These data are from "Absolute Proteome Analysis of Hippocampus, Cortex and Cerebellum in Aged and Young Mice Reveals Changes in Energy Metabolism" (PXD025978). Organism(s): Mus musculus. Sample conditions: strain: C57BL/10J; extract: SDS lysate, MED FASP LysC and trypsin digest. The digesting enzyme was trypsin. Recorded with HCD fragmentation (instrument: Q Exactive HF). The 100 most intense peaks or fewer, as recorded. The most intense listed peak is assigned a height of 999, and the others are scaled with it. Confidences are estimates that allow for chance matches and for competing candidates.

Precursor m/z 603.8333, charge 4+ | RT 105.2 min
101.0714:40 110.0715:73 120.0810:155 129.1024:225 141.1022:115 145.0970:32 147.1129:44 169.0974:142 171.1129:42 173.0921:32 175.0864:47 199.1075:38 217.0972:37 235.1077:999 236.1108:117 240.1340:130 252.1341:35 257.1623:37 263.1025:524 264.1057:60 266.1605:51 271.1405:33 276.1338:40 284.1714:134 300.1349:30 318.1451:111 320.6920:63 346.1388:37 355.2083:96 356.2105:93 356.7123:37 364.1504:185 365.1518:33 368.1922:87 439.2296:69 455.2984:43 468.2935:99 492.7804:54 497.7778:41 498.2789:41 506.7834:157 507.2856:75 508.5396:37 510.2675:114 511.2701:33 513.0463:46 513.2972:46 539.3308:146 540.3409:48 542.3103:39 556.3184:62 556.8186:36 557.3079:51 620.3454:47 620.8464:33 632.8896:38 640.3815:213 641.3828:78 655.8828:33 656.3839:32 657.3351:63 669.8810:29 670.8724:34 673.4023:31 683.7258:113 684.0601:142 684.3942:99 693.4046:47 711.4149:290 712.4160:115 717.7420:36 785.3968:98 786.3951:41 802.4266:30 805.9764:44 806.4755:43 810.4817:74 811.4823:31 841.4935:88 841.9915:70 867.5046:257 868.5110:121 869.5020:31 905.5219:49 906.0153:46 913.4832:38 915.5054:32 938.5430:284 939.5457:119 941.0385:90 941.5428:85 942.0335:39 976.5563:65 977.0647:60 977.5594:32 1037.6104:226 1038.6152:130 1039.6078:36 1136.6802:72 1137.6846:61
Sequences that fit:
#1 DFTPAAQAAFQKVVAGVATALAHK (0.99)
Modified residues: none
Chemical formula: C110H174N30O31
Precursor error: +3.3 ppm
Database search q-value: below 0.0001
Identified fragments: [(101.07, "imm(Q)"), (110.07, "imm(H)"), (120.08, "imm(F)"), (129.10, "y1-H2O"), (141.10, "PA-CO internal"), (145.10, "AT-CO internal"), (147.11, "y1"), (169.10, "PA internal"), (171.11, "VA internal"), (173.09, "AT internal"), (199.11, "TP internal"), (235.11, "a2"), (236.11, "a2 isotope"), (240.13, "PAA internal"), (257.16, "QK internal"), (263.10, "b2"), (264.11, "b2 isotope"), (266.16, "y2-H2O"), (271.14, "AAQ internal"), (276.13, "FQ internal"), (284.17, "y2"), (320.69, "y6 2+"), (346.14, "b3-H2O"), (355.21, "y3"), (364.15, "b3"), (365.15, "b3 isotope"), (368.19, "PAAQ internal"), (439.23, "PAAQA internal"), (455.30, "QKVV internal"), (468.29, "y4"), (510.27, "PAAQAA internal"), (511.27, "PAAQAA internal isotope"), (513.05, "y21 4+"), (513.30, "y21 4+ isotope"), (539.33, "y5"), (632.89, "y13 2+"), (640.38, "y6"), (641.38, "y6 isotope"), (683.73, "y21 3+"), (684.06, "y21 3+ isotope"), (684.39, "y21 3+ 2nd isotope"), (693.40, "y7-H2O"), (711.41, "y7"), (712.42, "y7 isotope"), (805.98, "y16 2+"), (806.48, "y16 2+ isotope"), (810.48, "y8"), (811.48, "y8 isotope"), (841.49, "y17 2+"), (841.99, "y17 2+ isotope"), (867.50, "y9"), (868.51, "y9 isotope"), (905.52, "y18 2+"), (938.54, "y10"), (939.55, "y10 isotope"), (941.04, "y19 2+"), (941.54, "y19 2+ isotope"), (976.56, "y20 2+"), (977.06, "y20 2+ isotope"), (977.56, "y20 2+ 2nd isotope"), (1037.61, "y11"), (1038.62, "y11 isotope"), (1136.68, "y12"), (1137.68, "y12 isotope")]